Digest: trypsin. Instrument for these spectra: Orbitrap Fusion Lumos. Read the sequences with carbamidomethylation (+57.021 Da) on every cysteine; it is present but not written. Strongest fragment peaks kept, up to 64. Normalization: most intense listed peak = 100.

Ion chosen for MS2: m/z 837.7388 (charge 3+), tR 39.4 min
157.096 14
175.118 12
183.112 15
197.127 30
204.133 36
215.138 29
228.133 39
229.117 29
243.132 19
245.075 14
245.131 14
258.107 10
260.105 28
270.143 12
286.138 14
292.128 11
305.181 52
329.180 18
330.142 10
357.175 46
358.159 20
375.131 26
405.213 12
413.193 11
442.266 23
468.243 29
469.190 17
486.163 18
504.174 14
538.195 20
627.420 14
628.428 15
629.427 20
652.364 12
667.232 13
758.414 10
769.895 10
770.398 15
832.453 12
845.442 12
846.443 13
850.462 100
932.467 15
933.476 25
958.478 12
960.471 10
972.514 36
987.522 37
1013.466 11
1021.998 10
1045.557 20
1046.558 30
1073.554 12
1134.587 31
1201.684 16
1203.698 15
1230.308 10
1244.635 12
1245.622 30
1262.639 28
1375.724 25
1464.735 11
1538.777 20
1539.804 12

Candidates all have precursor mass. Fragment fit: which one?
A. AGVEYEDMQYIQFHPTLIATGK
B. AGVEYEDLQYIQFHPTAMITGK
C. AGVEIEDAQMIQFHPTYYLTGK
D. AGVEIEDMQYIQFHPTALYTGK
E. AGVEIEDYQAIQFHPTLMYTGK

Best fit: D
b and y ions with a match: 4 for A, 4 for B, 5 for C, 13 for D and 5 for E.

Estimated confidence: 0.99
Marked peaks: {"850.462": "y8", "305.181": "y3", "357.175": "b4", "228.133": "b3", "987.522": "y9", "204.133": "y2", "1134.587": "y10", "1245.622": "y11-NH3", "468.243": "y4", "1262.639": "y11", "375.131": "int DMQ", "1375.724": "y12", "358.159": "int IED", "538.195": "int DMQY", "1538.777": "y13", "329.180": "a4", "770.398": "y13²⁺ M+1", "286.138": "int GVE", "504.174": "int EDMQ", "405.213": "int QYI", "270.143": "int PTA", "832.453": "y8-H2O", "652.364": "y6", "1244.635": "y11-H2O", "413.193": "int QFH", "769.895": "y13²⁺"}